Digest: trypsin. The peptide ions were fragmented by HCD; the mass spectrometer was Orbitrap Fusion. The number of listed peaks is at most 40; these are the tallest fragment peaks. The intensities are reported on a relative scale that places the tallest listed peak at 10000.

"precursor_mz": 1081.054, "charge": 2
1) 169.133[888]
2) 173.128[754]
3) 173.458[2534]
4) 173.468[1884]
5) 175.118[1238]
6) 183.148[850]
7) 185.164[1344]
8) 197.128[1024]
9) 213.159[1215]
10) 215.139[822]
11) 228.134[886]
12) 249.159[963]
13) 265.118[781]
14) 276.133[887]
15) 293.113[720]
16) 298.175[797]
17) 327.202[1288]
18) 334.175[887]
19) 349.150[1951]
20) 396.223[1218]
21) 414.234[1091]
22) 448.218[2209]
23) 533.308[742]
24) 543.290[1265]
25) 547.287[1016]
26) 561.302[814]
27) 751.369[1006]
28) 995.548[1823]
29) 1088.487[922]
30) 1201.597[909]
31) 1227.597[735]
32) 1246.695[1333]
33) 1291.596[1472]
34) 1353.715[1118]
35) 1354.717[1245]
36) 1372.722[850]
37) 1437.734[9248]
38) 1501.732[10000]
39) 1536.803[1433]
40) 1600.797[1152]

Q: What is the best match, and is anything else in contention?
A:
1) VINSFVPLSEM[Oxidation]FGYATTLR, probability 99%

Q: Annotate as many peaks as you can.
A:
  169.133 internal VP-CO
  175.118 y1
  185.164 a2
  197.128 internal VP
  213.159 b2
  215.139 internal TL
  228.134 internal IN
  298.175 internal PLS
  327.202 b3
  334.175 internal SFV
  349.150 internal NSF
  396.223 b4-H2O
  414.234 b4
  448.218 internal NSFV
  533.308 a5
  543.290 b5-H2O
  561.302 b5
  751.369 y13(2+)
  1227.597 y11-CH4SO
  1291.596 y11
  1437.734 y13-CH4SO
  1501.732 y13
  1536.803 y14-CH4SO

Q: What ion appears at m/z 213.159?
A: The peak at m/z 213.159 is the ion b2, which here means the first 2 residues (VI), charge 1+.